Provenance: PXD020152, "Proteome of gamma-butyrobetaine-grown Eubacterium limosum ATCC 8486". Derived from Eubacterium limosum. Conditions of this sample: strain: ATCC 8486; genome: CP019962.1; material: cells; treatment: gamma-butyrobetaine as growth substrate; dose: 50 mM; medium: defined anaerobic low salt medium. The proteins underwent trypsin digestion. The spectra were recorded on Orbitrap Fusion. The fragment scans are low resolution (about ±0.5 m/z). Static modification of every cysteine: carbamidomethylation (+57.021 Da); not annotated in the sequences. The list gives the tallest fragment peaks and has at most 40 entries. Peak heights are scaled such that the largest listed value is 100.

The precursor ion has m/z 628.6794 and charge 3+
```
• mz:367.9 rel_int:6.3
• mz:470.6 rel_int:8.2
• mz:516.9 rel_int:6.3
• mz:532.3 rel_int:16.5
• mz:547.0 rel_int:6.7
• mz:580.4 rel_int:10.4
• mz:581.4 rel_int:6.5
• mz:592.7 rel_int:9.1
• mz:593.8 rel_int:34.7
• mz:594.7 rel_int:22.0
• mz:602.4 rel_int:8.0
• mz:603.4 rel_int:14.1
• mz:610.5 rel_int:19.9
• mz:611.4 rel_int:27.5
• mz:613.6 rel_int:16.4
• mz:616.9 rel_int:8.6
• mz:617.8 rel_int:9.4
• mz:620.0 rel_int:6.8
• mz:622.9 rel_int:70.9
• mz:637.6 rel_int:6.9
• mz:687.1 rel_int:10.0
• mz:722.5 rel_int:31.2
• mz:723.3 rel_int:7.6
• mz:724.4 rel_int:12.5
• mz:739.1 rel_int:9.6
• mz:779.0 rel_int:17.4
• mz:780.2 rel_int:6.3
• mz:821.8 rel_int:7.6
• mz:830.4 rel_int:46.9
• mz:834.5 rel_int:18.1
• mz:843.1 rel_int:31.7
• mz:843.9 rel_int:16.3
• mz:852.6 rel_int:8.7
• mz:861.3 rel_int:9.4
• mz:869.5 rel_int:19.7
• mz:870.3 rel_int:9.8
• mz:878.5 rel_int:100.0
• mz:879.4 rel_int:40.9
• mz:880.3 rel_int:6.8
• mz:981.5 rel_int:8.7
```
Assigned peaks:
ion	m/z
y15^2	878.5
parent-H2O^3	622.9
y14^2	843.1
y12^2	722.5
b6	611.4
b11-H2O^2	610.5
b15^2 or y15-H2O^2	869.5
y13^2	779.0
y4	532.3
b7	724.4
y11^2	687.1
b8	852.6
b9	981.5
y10^2	637.6
y8^2	516.9
ID: KAQIAVLQEQQDKQEK
Probability correct: 99%
Modifications: none
Formula: C80H138N24O28
Theoretical neutral mass: 1883.0112 Da
Error: +2.7 ppm
Bonds covered: 10 of 15
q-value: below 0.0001
Observed mass: 1883.016 Da